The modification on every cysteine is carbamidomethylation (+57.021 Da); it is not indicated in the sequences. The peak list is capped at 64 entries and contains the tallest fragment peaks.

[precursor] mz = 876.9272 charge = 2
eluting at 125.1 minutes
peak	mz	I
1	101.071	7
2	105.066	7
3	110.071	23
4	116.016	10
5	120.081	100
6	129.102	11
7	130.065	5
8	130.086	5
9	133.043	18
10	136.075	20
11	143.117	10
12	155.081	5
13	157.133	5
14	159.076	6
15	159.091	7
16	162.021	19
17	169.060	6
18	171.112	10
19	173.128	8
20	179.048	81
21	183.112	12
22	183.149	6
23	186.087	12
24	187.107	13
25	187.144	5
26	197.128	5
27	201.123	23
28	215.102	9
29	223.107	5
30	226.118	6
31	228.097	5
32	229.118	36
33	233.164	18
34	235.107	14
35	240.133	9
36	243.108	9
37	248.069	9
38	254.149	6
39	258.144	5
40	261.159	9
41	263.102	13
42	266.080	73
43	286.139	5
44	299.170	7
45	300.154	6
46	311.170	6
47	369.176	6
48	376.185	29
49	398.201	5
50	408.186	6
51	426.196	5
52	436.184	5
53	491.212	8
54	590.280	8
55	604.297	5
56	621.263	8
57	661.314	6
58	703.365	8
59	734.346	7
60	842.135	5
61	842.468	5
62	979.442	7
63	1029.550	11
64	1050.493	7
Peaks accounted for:
  179.05 y1+ +C
  266.08 y2+ +S
  436.18 y4+ +GL
  621.26 y6+ +GQ
  734.35 y7+ +L
  979.44 y10+ +TGS
  1050.49 y11+ +A
  229.12 b2+ +LD
  376.19 b3+ +F
  604.30 b5+ +ID
  703.37 b6+ +V
  248.07 y2-H2O+
  201.12 a2+
  143.12 VA-CO internal
  159.08 TG internal
  171.11 VA internal
  186.09 GQ internal
  187.11 DV-CO internal
  215.10 DV internal
  233.16 FI-CO internal
  235.11 DF-CO internal
  240.13 GSL-H2O internal
  243.11 GQG internal
  258.14 GSL internal
  261.16 FI internal
  263.10 DF internal
  286.14 DVA internal
  299.17 LGQ internal
  491.21 DFID internal
  101.07 imm. Q
  120.08 imm. F
  133.04 imm. C(cam)
Likeliest peptide: LDFIDVATGSLGQGLSC - 0.99
Modifications: only the fixed ones
Molecular formula: C75H121N19O27S
Intensity explained: 70%
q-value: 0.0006
Source protein: Transketolase (bma-tkt-1, A0A0K0IYT1)
Precursor neutral mass: 1751.840 Da
Order taken from the database: L1-D2, I4-D5, T8-S10, G12-Q13, G14-L15

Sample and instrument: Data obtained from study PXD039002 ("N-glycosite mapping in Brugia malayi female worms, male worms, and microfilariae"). Material from Brugia malayi was analysed. Sample conditions: material: microfilariae; time: microfilariae; treatment: PNGase F deglycosylation in 18O water; extract: total tryptic peptides (no enrichment). Proteolysis: trypsin. Spectra were recorded on Q Exactive using HCD fragmentation.